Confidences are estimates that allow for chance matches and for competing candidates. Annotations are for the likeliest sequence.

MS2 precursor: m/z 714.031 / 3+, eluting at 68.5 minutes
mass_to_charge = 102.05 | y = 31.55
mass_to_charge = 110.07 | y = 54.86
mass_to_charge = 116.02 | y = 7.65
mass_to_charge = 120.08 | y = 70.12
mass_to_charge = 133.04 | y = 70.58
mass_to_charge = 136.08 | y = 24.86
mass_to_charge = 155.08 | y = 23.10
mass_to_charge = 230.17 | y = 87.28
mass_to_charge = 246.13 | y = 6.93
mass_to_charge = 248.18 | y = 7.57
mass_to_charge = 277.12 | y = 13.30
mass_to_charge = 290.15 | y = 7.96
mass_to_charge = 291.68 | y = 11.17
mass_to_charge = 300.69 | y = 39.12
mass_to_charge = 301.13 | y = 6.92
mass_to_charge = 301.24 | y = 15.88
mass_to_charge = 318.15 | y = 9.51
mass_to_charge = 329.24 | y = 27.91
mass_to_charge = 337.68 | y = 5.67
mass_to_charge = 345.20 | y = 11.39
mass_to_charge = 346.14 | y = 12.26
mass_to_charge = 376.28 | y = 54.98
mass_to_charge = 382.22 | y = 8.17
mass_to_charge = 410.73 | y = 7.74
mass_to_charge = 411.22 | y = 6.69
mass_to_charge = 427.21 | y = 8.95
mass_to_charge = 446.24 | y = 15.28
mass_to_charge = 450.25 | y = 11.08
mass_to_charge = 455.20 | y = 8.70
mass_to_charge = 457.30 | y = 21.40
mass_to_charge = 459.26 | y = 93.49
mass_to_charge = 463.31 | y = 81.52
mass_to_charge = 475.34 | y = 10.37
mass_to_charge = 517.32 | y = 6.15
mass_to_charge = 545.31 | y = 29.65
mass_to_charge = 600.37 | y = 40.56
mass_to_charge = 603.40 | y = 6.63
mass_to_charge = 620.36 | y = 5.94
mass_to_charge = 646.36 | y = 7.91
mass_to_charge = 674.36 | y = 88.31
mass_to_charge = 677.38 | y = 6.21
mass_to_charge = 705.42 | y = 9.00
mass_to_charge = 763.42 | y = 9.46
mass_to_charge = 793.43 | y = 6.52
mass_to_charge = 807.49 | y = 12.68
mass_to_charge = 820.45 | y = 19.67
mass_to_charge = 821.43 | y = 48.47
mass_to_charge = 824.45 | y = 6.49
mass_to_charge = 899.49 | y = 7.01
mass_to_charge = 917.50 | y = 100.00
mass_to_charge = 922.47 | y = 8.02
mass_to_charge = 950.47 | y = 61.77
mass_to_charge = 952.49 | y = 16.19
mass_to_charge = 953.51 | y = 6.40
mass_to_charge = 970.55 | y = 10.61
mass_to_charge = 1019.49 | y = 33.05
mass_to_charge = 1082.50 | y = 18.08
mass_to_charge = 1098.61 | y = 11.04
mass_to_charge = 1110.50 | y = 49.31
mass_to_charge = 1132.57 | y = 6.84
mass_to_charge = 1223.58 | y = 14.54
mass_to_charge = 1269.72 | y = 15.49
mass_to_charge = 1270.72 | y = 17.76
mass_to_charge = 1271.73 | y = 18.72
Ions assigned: y1 376.28, y2 463.31, y3 600.37, y3++ 300.69, y4 763.42, y4++ 382.22, y5 820.45, y5++ 410.73, y6 917.50, y6++ 459.26, b1 345.20, b2 446.24, b3 545.31, b4 674.36, b5 821.43, b6 950.47, b7 1110.50, b8 1223.58, y3-H2O++ 291.68, y6-H2O 899.49, y6-H2O++ 450.25, a3 517.32, a4 646.36, a5 793.43, a6 922.47, a7 1082.50, PG internal 155.08, EF internal 277.12, YH internal 301.13, PGY internal 318.15, PGYH internal 455.20, immonium E 102.05, immonium H 110.07, immonium F 120.08, immonium C(cam) 133.04, immonium Y 136.08, intact tag 230.17
Best match: [TMT6plex]-DTVEFEC[Carbamidomethyl]IPGYHSK[TMT6plex]
Estimated confidence: 0.99
Modified residues: a TMT 6/10/11-plex tag on the N-terminus, carbamidomethylation on C7 and a TMT 6/10/11-plex tag on K14; Molecular formula: C90[13C]8H148N20[15N]2O29S; Bond coverage: 13 of 13; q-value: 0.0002
Probably mixed in: [TMT6plex]-VQYGFQVK[TMT6plex] (2+), giving b2 457.30, y2 475.34, y3 603.40, b3 620.36, b4 677.38, y5 807.49, b5 824.45, y6 970.55, y7 1098.61

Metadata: Organism(s): Canis lupus. Serum proteomes of dogs were compared across four groups: healthy controls, idiopathic epilepsy with antiepileptic medication, idiopathic epilepsy without medication, and structural epilepsy. Samples were labeled with TMT six-plex and pooled with an internal standard. Sample details: material: serum. Enzymatic digestion was performed using trypsin. Note that the instrument was Q Exactive.